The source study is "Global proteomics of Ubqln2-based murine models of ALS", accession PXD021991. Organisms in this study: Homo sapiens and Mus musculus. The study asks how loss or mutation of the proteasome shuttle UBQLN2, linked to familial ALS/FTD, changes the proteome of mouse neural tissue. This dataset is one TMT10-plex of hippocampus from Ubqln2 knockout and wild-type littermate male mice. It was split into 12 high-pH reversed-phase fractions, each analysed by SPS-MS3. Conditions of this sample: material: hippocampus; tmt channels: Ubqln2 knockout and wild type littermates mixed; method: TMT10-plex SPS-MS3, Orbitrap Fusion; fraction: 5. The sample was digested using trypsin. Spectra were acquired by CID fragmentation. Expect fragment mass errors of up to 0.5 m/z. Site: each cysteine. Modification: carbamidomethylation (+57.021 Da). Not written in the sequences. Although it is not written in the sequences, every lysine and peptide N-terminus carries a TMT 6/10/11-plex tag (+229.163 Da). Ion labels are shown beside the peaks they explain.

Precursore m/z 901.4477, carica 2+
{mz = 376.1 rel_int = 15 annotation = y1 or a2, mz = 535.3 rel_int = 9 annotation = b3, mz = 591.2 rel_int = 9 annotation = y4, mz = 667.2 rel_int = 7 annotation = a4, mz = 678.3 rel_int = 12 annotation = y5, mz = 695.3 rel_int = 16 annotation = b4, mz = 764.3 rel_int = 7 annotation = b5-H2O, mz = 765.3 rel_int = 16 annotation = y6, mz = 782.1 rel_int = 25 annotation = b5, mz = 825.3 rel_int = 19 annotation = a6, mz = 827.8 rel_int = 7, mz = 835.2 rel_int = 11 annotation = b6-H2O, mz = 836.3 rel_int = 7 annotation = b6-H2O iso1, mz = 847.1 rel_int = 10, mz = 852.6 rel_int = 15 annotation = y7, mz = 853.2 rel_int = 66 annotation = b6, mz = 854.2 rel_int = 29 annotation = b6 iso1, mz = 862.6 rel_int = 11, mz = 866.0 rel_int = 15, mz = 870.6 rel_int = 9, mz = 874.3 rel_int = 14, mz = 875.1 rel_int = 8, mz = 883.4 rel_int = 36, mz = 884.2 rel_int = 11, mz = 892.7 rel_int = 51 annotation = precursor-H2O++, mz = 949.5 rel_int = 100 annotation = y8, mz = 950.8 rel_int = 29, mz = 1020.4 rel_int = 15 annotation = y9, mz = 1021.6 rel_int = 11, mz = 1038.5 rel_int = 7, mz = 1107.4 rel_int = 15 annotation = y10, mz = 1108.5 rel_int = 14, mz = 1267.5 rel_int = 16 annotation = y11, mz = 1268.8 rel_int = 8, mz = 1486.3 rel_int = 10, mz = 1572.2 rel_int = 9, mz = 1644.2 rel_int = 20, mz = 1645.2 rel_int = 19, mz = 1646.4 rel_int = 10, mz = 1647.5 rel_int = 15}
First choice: SSMCSAPSSSGSAK (99%)
PTMs: only the fixed ones
Bonds covered: 8 of 13
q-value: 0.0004
Species: Mus musculus